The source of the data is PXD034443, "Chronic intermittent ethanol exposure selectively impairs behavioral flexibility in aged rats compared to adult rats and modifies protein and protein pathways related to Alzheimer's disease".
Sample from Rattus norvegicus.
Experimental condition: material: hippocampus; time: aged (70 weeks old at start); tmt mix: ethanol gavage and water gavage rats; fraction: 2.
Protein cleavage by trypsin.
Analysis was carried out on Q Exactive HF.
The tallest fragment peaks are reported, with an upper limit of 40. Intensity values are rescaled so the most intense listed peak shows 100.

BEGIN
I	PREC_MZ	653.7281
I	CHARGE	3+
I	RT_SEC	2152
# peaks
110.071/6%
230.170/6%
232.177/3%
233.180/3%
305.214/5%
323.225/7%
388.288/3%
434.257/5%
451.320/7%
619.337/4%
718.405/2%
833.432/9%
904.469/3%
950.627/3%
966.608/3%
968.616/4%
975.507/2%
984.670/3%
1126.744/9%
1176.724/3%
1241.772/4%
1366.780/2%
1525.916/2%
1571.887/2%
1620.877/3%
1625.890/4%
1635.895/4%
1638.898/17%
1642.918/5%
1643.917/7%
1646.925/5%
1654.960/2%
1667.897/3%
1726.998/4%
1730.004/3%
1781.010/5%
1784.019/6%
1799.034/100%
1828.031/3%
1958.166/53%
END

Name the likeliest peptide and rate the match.
(+304.21)-EANVDAATK(+304.21)K(+304.21)
Confidence in the match: very strong, 99%
Also possible: none

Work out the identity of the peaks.
  305.21 intact tag
  434.26 b1+
  451.32 y1+
  619.34 b3+
  718.41 b4+
  833.43 b5+
  904.47 b6+
  975.51 b7+
  984.67 y3+
  1126.74 y5+
  1241.77 y6+
  1525.92 y9+

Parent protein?
Ankyrin-3 (Ank3, O70511), residues 97 to 106.

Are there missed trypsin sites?
Missed cleavages: 1; C-terminal to K9.

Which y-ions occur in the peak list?
y1, y3, y5, y6 and y9.

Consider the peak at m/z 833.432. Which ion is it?
m/z 833.432 = b5+; the first 5 residues (EANVD), charge 1+.